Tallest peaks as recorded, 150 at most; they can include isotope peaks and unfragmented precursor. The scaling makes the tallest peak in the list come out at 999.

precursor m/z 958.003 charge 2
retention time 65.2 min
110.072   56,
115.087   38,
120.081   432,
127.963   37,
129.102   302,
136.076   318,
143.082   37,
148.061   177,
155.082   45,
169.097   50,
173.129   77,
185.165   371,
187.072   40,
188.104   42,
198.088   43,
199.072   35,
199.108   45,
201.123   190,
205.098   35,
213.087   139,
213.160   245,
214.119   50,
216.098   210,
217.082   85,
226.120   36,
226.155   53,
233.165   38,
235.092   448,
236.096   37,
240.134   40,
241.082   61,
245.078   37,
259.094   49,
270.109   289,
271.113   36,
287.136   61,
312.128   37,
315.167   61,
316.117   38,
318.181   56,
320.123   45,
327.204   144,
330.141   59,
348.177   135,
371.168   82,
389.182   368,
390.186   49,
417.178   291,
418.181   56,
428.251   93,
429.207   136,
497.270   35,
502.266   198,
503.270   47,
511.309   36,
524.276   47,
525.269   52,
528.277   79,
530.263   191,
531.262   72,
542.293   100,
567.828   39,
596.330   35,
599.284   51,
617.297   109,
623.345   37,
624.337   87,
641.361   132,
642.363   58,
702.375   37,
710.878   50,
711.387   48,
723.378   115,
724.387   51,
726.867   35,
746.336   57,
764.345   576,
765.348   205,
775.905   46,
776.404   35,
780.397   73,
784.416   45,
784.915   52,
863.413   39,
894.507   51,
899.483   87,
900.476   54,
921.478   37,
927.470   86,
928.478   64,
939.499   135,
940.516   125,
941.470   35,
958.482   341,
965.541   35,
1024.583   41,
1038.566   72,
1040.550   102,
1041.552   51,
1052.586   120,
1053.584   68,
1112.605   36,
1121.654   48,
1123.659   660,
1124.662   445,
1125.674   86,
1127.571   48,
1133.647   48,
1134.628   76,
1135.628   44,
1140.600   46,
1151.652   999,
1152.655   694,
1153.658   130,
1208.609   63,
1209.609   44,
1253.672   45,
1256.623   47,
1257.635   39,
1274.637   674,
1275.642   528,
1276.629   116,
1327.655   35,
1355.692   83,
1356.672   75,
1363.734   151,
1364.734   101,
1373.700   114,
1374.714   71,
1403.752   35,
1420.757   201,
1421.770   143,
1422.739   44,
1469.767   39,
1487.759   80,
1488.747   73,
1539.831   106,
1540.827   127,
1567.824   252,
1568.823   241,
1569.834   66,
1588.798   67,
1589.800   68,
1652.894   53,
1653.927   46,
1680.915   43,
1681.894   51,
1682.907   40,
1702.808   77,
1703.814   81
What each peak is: y1 = 148.061, y2 = 235.092, y3 = 348.177, y7 = 764.345, y8 = 863.413, y12 = 1274.637, y13 = 1373.700, y14 = 1487.759, y15 = 1588.798, b2 = 213.160, b3 = 327.204, b4 = 428.251, b5 = 542.293, b6 = 641.361, b10 = 1052.586, b11 = 1151.652, b13 = 1363.734, b14 = 1420.757, b14^2 = 710.878, b15 = 1567.824, b15^2 = 784.416, b16 = 1680.915, y2-H2O = 217.082, y7-H2O = 746.336, y12-H2O = 1256.623, y13-H2O = 1355.692, y13-NH3 = 1356.672, b5-NH3 = 525.269, b6-H2O = 623.345, b6-NH3 = 624.337, b11-H2O = 1133.647, b11-NH3 = 1134.628, b14-NH3^2 = 702.375, b15-NH3^2 = 775.905, a2 = 185.165, a11 = 1123.659, a15 = 1539.831, LS-CO internal = 173.129, NT-CO internal = 188.104, NT-H2O internal = 198.088, LS internal = 201.123, GF internal = 205.098, PD internal = 213.087, VN internal = 214.119, NT internal = 216.098, PDG internal = 270.109, NTN-H2O internal = 312.128, VNT internal = 315.167, GFL internal = 318.181, DGF internal = 320.123, NTN internal = 330.141, PDGF internal = 417.178, VNTN internal = 429.207, PDGFL internal = 530.263, PDGFLS internal = 617.297, Imm-F = 120.081, y2+i = 236.096, PDG internal+i = 271.113, PDGF internal+i = 418.181, PDGFL internal+i = 531.262, b6+i = 642.363, y7+i = 765.348, b15-NH3^2+i = 776.404, b15^2+i = 784.915, b10+i = 1053.584, a11+i = 1124.662, a11+2i = 1125.674, b11-NH3+i = 1135.628, b11+i = 1152.655, b11+2i = 1153.658, y12-H2O+i = 1257.635, y12+i = 1275.642, b13+i = 1364.734, y13+i = 1374.714, b14+i = 1421.770, a15+i = 1540.827, b15+i = 1568.823, b15+2i = 1569.834, y15+i = 1589.800
Candidate peptides:
#1 IVNTNVPRASVPDGFLSE | 0.99
Cleavages seen: 12 of 17; Observed mass: 1913.991 Da

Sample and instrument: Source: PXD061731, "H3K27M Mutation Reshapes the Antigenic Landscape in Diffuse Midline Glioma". The sample material stems from Homo sapiens. Conditions of this sample: strain: BT245; material: cells; genotype: H3K27M knockout (mutant H3F3A allele disrupted); health: diffuse midline glioma, H3K27-altered; treatment: untreated; medium: tumour stem medium; extract: HLA class I immunoprecipitation (W6/32). The workflow contained no protease digestion step. Fragmentation: HCD; instrument: Orbitrap Exploris 480.